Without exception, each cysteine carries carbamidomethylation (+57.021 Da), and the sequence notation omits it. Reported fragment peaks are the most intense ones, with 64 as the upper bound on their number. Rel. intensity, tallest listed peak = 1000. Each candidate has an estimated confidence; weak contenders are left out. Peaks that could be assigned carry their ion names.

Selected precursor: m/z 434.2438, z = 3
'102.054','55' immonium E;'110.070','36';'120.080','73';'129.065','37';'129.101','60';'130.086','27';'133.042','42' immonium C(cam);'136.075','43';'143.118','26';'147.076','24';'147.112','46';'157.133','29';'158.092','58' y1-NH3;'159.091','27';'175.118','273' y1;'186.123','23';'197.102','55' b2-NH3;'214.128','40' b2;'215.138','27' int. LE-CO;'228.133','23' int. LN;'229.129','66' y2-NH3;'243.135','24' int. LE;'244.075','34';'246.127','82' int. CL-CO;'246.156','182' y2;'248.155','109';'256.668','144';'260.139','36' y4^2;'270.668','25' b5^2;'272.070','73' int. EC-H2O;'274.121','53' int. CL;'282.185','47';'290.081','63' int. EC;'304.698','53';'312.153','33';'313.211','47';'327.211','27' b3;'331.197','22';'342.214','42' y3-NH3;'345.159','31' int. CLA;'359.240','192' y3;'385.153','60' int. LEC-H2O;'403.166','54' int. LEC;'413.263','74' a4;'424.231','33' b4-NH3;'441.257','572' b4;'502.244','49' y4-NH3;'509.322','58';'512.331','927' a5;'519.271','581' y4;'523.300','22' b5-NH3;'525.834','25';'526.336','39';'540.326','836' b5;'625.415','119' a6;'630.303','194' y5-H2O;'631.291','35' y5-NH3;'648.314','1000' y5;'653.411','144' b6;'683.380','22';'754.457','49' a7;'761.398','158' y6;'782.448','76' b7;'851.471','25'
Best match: GRLNVLECLAR [99%]
Chemical formula: C54H97N19O16S
Calculated mass: 1299.7081 Da
Intensity explained: 85%
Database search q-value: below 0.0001
Source protein: Trichohyalin (TGME49_225200, S8EXC3)
Residues: 1154-1164
Precursor neutral mass: 1299.710 Da

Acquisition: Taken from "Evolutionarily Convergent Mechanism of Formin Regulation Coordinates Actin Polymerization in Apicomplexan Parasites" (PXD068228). Taxon: Toxoplasma gondii ME49. For digestion, trypsin was used. The instrument in this experiment was Orbitrap Eclipse.